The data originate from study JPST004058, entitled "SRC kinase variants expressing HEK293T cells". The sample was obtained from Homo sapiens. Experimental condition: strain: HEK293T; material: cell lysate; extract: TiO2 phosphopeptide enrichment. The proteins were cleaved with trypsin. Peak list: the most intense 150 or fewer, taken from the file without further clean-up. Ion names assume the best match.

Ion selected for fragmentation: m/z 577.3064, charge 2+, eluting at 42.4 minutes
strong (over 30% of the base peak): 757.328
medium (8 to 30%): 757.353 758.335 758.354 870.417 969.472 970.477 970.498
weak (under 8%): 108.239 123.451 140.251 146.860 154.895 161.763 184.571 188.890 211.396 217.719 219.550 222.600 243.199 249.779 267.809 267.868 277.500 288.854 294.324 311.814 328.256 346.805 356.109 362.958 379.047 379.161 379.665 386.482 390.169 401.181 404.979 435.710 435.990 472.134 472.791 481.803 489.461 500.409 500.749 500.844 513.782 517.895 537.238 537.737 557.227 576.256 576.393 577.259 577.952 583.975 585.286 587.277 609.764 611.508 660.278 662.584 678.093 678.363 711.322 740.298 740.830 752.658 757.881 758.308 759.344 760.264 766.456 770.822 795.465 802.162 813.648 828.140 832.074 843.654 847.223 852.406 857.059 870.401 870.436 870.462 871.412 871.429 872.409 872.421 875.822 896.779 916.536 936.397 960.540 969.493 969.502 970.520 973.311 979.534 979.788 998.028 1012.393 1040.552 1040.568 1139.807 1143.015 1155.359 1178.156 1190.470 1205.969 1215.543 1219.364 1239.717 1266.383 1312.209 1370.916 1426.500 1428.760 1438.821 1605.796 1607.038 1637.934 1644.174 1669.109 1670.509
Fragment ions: 660.278 y4, 757.328 y5, 379.161 y5^2, 870.417 y6, 435.710 y6^2, 969.472 y7, 740.298 y5-NH3, 852.406 y6-H2O, 379.665 y5^2 13C, 970.477 y7 13C
Proposed sequence: LAVLPY(+79.97)ELR - 99%
Mass error: +3.3 ppm
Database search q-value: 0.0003
Protein: RNA-binding protein NOB1 (NOB1, Q9ULX3)
Protein's organism: Homo sapiens
Observed mass: 1152.598 Da